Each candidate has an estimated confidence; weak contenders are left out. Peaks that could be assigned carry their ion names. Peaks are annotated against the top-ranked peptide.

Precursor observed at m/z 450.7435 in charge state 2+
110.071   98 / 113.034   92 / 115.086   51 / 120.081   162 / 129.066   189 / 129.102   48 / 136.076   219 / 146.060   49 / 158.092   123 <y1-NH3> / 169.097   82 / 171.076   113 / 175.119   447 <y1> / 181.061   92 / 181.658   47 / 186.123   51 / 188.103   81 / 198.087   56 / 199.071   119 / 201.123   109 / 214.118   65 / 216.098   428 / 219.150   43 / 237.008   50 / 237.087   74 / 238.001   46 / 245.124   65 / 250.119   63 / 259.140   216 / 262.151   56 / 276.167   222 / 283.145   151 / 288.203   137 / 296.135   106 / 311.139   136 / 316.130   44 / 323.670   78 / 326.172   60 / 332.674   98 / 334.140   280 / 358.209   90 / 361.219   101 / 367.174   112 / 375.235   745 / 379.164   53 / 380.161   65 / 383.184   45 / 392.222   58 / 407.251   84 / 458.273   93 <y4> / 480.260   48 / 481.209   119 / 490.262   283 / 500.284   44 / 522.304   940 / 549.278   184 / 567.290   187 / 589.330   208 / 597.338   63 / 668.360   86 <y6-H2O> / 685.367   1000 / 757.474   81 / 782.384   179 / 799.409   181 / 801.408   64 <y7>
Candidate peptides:
1) VDLDSPVR, probability 90%
Mods: none; Calculated monoisotopic mass: 899.4712 Da; Explained intensity: 8%; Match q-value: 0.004; Source protein: Possible penicillin-binding protein (Rv1730c, P71988); Measured neutral mass: 899.472 Da; Order not shown by the fragments: D2-D4, S5-V7
Probable co-eluting peptide: ASHALSPPVEVSR, charge 3, m/z 450.58; its peaks: y2 262.151, b3 296.135, y3 361.219, b4 367.174, b5 480.260, y4 490.262, b6 567.290, y5 589.330

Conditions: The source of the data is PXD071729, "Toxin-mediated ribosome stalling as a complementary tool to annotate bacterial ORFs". The biological source of the sample is Mycobacterium tuberculosis H37Rv. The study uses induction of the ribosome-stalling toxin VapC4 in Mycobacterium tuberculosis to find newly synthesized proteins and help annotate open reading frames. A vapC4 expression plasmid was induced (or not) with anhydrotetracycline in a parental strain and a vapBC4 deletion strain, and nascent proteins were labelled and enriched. The peptides result from digestion with trypsin. The instrument used was Orbitrap Eclipse.